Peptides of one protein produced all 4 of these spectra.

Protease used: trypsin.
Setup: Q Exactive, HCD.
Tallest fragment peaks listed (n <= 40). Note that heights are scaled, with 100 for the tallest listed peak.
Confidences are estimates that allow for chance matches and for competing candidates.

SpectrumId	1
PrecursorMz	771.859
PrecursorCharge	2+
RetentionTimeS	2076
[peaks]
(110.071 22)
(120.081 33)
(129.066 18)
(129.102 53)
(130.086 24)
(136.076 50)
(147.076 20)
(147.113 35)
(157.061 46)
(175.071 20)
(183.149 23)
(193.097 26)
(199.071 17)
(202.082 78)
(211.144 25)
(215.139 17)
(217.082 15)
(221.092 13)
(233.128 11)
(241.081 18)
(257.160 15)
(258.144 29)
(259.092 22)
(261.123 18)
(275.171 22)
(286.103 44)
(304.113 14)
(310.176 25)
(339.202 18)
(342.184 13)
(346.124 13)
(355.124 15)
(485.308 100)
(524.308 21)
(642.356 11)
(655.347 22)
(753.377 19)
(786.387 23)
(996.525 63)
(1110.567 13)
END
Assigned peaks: y1-H2O = 129.102 | y1-NH3 = 130.086 | Imm-Y = 136.076 | a2 = 147.076 | y1 = 147.113 | b2-H2O = 157.061 | b2 = 175.071 | b3-H2O = 286.103 | b3 = 304.113 | y2 = 310.176 | internal PLM = 342.184 | internal SEE = 346.124 | y4 = 524.308 | y5 = 655.347 | y6 = 786.387 | y8 = 996.525 | y9 = 1110.567
Shortlist:
#1 SSEENPLMMTLYK 0.99

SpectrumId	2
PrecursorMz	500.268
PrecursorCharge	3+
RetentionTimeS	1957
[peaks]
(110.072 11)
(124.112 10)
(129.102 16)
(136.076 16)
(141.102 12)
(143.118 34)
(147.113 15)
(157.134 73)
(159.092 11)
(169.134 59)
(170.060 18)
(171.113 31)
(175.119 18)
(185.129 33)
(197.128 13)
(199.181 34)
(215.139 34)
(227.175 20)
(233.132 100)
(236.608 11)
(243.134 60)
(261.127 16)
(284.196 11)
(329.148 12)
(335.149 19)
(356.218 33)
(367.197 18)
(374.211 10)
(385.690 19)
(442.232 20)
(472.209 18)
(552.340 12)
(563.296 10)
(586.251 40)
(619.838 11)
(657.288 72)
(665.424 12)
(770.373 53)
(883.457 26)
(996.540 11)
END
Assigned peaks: Imm-H = 110.072 | internal LA-CO = 157.134 | y1 = 175.119 | internal LA = 185.129 | b2-CH4SO = 197.128 | internal IL-CO = 199.181 | internal LE-CO = 215.139 | internal IL = 227.175 | a2 = 233.132 | y3^2 = 236.608 | internal LE = 243.134 | b2 = 261.127 | y5^2 = 329.148 | y2 = 335.149 | internal ILE = 356.218 | b3 = 374.211 | y6^2 = 385.690 | y7^2 = 442.232 | y3 = 472.209 | b5-CH4SO = 552.340 | y9^2 = 563.296 | y4 = 586.251 | y10^2 = 619.838 | y5 = 657.288 | b6-CH4SO = 665.424 | y6 = 770.373 | y7 = 883.457 | y8 = 996.540
Shortlist:
#1 M[Oxidation]ILELLLANHC[Carbamidomethyl]R 0.99

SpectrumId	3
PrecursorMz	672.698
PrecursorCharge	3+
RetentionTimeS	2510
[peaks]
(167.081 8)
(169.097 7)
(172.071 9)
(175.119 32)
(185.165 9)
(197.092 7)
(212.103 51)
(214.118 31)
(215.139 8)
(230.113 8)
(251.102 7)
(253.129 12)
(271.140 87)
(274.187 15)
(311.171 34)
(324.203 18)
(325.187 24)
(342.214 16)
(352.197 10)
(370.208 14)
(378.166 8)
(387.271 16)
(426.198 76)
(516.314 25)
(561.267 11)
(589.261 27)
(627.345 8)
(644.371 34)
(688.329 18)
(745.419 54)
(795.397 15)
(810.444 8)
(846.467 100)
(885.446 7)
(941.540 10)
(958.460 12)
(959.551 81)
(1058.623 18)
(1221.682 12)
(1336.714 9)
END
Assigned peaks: internal NG = 172.071 | y1 = 175.119 | b2-NH3 = 197.092 | internal PN = 212.103 | b2 = 214.118 | internal LT = 215.139 | internal TQ = 230.113 | b3-H2O = 253.129 | b3 = 271.140 | y2 = 274.187 | internal VPN = 311.171 | a4 = 342.214 | b4-H2O = 352.197 | b4 = 370.208 | internal VDY = 378.166 | y3 = 387.271 | internal PNVD = 426.198 | y4 = 516.314 | internal PNVDY = 589.261 | y5-NH3 = 627.345 | y5 = 644.371 | internal PNVDYV = 688.329 | y6 = 745.419 | b8 = 795.397 | y7 = 846.467 | y8-H2O = 941.540 | b9 = 958.460 | y8 = 959.551 | y9 = 1058.623 | y10 = 1221.682 | y11 = 1336.714
Shortlist:
#1 VNGVPNVDYVLTTQELVR 0.99

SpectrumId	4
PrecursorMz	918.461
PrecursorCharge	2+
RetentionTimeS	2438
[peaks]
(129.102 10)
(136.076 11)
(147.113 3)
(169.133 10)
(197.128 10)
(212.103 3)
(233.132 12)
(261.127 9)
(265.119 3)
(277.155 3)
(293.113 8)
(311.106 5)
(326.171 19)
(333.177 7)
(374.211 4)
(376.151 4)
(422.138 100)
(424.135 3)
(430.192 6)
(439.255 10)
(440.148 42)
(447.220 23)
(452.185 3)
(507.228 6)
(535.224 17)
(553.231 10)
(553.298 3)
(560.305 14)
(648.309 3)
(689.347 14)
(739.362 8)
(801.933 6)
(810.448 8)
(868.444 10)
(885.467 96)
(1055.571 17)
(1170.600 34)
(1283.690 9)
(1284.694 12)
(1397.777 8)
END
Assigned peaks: y1-H2O = 129.102 | Imm-Y = 136.076 | y1 = 147.113 | internal PV-CO = 169.133 | internal PV = 197.128 | internal M[Oxidation]L-CO = 233.132 | internal M[Oxidation]L = 261.127 | a2 = 265.119 | b2 = 293.113 | internal YM[Oxidation] = 311.106 | internal PVE = 326.171 | y3 = 333.177 | internal M[Oxidation]LI = 374.211 | b3-CH4SO = 376.151 | b3-H2O = 422.138 | y4-NH3 = 430.192 | internal IPVE = 439.255 | b3 = 440.148 | y4 = 447.220 | b4-H2O = 535.224 | b4 = 553.231 | internal PVEIN = 553.298 | y5 = 560.305 | b5-H2O = 648.309 | y6 = 689.347 | y8-NH3 = 868.444 | y8 = 885.467 | y10 = 1055.571 | y11 = 1170.600 | y12 = 1283.690 | y12 M+1 = 1284.694
Shortlist:
#1 EYM[Oxidation]LIDGIPVEINGEK 0.99

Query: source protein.
Hydrogenase, Fe-only (Cthe_0430, A3DCI9, Acetivibrio thermocellus).

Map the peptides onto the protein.
EYMLIDGIPVEINGEK (5-20), MILELLLANHCR (87-98), VNGVPNVDYVLTTQELVR (367-384), SSEENPLMMTLYK (532-544).

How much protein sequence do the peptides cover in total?
They cover 59 of 566 residues (10%).